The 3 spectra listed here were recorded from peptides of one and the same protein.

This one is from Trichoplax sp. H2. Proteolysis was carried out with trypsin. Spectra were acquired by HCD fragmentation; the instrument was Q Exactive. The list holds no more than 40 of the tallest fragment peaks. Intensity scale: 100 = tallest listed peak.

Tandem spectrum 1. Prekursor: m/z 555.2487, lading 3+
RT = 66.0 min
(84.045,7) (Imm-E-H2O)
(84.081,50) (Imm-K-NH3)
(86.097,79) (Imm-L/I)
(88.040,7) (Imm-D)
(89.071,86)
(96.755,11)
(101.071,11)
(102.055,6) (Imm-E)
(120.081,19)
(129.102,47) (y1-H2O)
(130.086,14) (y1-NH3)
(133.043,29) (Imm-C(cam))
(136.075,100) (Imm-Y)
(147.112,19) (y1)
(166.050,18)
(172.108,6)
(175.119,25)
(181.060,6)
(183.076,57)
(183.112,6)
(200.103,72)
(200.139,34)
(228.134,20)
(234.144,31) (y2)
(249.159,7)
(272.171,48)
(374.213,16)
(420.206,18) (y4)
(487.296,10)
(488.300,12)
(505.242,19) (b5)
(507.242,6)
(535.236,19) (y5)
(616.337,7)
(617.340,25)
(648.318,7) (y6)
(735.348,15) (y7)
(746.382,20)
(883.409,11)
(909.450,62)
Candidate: KSMSAYC[Carbamidomethyl]TSIDGESK - very high

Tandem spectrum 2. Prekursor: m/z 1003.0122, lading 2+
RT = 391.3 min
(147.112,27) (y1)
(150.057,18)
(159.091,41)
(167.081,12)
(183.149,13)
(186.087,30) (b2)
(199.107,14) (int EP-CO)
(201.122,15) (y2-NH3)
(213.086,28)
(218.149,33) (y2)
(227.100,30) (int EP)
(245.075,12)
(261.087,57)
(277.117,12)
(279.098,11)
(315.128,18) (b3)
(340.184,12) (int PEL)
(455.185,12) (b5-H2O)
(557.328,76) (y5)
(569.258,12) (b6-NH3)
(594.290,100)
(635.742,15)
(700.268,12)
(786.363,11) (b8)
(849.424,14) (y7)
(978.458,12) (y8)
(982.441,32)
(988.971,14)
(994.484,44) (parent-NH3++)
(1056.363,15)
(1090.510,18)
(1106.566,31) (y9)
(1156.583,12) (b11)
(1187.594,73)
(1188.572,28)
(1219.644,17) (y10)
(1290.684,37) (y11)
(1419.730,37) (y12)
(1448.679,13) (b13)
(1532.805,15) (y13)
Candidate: NAESAIEALKEYEPELAK - very high

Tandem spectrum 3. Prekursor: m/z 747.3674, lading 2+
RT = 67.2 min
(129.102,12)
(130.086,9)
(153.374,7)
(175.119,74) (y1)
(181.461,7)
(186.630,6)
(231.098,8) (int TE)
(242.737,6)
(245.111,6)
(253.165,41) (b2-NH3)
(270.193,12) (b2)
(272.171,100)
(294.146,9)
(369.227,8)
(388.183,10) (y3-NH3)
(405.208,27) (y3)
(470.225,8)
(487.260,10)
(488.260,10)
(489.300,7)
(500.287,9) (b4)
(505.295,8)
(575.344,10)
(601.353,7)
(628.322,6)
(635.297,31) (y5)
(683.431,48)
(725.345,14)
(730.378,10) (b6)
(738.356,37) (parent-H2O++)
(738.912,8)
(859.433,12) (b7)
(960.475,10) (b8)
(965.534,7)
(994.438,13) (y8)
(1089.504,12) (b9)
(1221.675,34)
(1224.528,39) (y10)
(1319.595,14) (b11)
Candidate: IRTEMVETETER - very high

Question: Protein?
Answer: Calcium-transporting ATPase (TRIADDRAFT_28963, B3S4L8, Trichoplax adhaerens).

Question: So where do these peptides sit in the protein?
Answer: NAESAIEALKEYEPELAK (111-128), IRTEMVETETER (235-246), KSMSAYCTSIDGESK (493-507).

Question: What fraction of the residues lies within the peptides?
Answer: Coverage: 45 of 994 residues, 5%.